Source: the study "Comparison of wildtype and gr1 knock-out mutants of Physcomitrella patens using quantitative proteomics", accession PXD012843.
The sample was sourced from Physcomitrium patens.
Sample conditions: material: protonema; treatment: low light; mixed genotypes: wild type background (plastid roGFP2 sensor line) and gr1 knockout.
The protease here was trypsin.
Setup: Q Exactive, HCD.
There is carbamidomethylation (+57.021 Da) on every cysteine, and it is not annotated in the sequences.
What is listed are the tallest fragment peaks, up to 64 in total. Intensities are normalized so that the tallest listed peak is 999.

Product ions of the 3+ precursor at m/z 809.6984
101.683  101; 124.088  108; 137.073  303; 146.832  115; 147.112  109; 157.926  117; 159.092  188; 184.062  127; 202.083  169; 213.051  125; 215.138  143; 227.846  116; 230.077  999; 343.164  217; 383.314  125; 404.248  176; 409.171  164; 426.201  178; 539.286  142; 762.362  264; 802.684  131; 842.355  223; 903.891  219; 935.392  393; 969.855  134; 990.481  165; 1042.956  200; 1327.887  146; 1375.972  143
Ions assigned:
  147.112 y1+
  159.092 imm. W
  202.083 a2+
  213.051 b2-NH3+
  215.138 internal LT
  230.077 b2+
  343.164 b3+
  404.248 y3+
  426.201 b4-H2O+
  539.286 b5-H2O+
  762.362 y7+
  842.355 y15++
  935.392 y16++
  990.481 y9+
Best candidate: DNLTLWTSDM(+15.99)QDEVGADDKEK picked at isotope +1 (confidence 90%)
Calculated mass: 2425.0591 Da
Intensity explained: 61%
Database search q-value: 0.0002
From protein: 14-3-3 domain-containing protein (LOC112276165, A9SYJ1)
Protein positions: 230-250
Organism: Physcomitrium patens
Measured neutral mass: 2426.073 Da (M+1 peak)
Residues whose order the peaks leave open: D1-N2, T4-L5, T7-D12, E13-V14, G15-D18, K19-E20